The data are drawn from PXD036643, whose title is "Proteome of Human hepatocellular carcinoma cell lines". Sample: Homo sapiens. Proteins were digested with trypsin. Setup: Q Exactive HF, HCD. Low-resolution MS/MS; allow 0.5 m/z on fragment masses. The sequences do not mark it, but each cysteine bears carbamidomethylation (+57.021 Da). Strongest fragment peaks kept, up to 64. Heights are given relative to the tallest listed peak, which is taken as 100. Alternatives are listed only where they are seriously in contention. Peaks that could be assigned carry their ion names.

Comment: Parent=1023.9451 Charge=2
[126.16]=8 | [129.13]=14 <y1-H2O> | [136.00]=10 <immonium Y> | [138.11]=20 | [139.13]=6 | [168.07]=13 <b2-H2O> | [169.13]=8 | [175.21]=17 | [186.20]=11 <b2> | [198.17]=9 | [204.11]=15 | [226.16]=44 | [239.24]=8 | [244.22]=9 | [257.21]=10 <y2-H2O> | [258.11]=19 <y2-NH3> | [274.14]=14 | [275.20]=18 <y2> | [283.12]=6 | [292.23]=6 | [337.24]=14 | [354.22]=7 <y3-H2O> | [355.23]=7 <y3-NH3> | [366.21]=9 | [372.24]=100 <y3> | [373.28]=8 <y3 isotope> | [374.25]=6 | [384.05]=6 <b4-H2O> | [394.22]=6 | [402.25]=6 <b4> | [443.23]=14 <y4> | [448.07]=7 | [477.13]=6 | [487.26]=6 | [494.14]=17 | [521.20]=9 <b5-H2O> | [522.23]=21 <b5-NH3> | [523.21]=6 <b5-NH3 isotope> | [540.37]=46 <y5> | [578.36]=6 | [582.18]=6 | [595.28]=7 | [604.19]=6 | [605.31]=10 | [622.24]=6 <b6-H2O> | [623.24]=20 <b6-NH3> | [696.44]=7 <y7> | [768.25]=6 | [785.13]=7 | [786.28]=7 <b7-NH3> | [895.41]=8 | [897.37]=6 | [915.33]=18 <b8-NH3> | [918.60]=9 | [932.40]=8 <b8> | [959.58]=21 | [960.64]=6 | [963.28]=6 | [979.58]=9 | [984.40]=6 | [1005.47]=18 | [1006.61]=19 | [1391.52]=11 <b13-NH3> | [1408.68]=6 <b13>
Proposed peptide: QGSEHTYESCGDGVPAPQK
Chance of being right: 0.99
Chemical formula: C84H127N25O33S | Monoisotopic mass: 2045.8749 Da | Intensity explained: 51% | Backbone bonds with an ion: 9 of 18 | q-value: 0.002 | Taxon: Homo sapiens | Measured neutral mass: 2045.876 Da